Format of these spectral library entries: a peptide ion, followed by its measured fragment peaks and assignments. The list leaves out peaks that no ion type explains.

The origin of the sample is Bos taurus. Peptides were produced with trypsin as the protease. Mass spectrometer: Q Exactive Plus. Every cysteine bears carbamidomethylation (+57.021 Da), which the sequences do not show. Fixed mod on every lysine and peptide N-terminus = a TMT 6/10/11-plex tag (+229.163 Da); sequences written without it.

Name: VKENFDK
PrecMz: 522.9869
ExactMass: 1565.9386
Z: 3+
msms:
- mz: 120.081
  intensity: 4.2
  ann: "immonium F"
- mz: 230.170
  intensity: 100.0
  ann: "tag ion"
- mz: 301.243
  intensity: 9.2
  ann: "a1"
- mz: 329.238
  intensity: 8.8
  ann: "b1"
- mz: 376.275
  intensity: 36.9
  ann: "y1"
- mz: 408.272
  intensity: 7.5
  ann: "b3++"
- mz: 465.296
  intensity: 8.8
  ann: "b4++"
- mz: 491.303
  intensity: 7.0
  ann: "y2"
- mz: 517.310
  intensity: 4.7
  ann: "precursor-NH3+++"
- mz: 596.342
  intensity: 15.7
  ann: "b6++"
- mz: 619.857
  intensity: 7.8
  ann: "y6++"
- mz: 638.370
  intensity: 5.6
  ann: "y3"
- mz: 752.412
  intensity: 6.9
  ann: "y4"
- mz: 881.454
  intensity: 5.4
  ann: "y5"
Match confidence: very strong

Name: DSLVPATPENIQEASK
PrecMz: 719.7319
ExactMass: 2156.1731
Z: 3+
msms:
- mz: 169.097
  intensity: 11.1
  ann: "internal-PA"
- mz: 199.107
  intensity: 14.8
  ann: "internal-TP"
- mz: 227.103
  intensity: 23.4
  ann: "internal-PE"
- mz: 230.170
  intensity: 100.0
  ann: "tag ion"
- mz: 270.145
  intensity: 12.2
  ann: "internal-PAT"
- mz: 341.145
  intensity: 33.8
  ann: "internal-PEN"
- mz: 376.274
  intensity: 44.4
  ann: "y1"
- mz: 387.220
  intensity: 8.1
  ann: "y5-H2O++"
- mz: 432.227
  intensity: 10.1
  ann: "b2"
- mz: 454.231
  intensity: 6.9
  ann: "internal-PENI"
- mz: 463.306
  intensity: 32.9
  ann: "y2"
- mz: 517.318
  intensity: 15.0
  ann: "a3"
- mz: 534.344
  intensity: 27.8
  ann: "y3"
- mz: 545.312
  intensity: 54.7
  ann: "b3"
- mz: 616.383
  intensity: 14.8
  ann: "a4"
- mz: 644.379
  intensity: 90.8
  ann: "b4"
- mz: 663.388
  intensity: 26.2
  ann: "y4"
- mz: 774.419
  intensity: 10.2
  ann: "y5-NH3"
- mz: 791.444
  intensity: 23.7
  ann: "y5"
- mz: 812.463
  intensity: 14.3
  ann: "b6"
- mz: 895.506
  intensity: 7.2
  ann: "b7-H2O"
- mz: 913.511
  intensity: 19.1
  ann: "b7"
Match confidence: very strong

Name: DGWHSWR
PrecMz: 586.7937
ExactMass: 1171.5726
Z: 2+
msms:
- mz: 110.071
  intensity: 100.0
  ann: "immonium H"
- mz: 112.087
  intensity: 16.5
  ann: "immonium R-NH3"
- mz: 158.092
  intensity: 19.4
  ann: "y1-NH3"
- mz: 159.091
  intensity: 27.9
  ann: "immonium W"
- mz: 175.118
  intensity: 62.6
  ann: "y1"
- mz: 225.098
  intensity: 17.1
  ann: "internal-HS"
- mz: 230.170
  intensity: 79.9
  ann: "tag ion"
- mz: 246.123
  intensity: 17.5
  ann: "internal-SW-CO"
- mz: 274.118
  intensity: 9.3
  ann: "internal-SW"
- mz: 345.197
  intensity: 28.5
  ann: "b1"
- mz: 361.197
  intensity: 9.1
  ann: "y2"
- mz: 363.181
  intensity: 11.0
  ann: "b4++"
- mz: 381.166
  intensity: 9.1
  ann: "internal-GWH"
- mz: 402.217
  intensity: 26.2
  ann: "b2"
- mz: 406.698
  intensity: 14.3
  ann: "b5++"
- mz: 448.227
  intensity: 10.3
  ann: "y3"
- mz: 560.301
  intensity: 24.1
  ann: "a3"
- mz: 697.362
  intensity: 11.4
  ann: "a4"
- mz: 725.358
  intensity: 11.4
  ann: "b4"
- mz: 812.387
  intensity: 8.5
  ann: "b5"
- mz: 828.389
  intensity: 36.8
  ann: "y6"
Match confidence: strong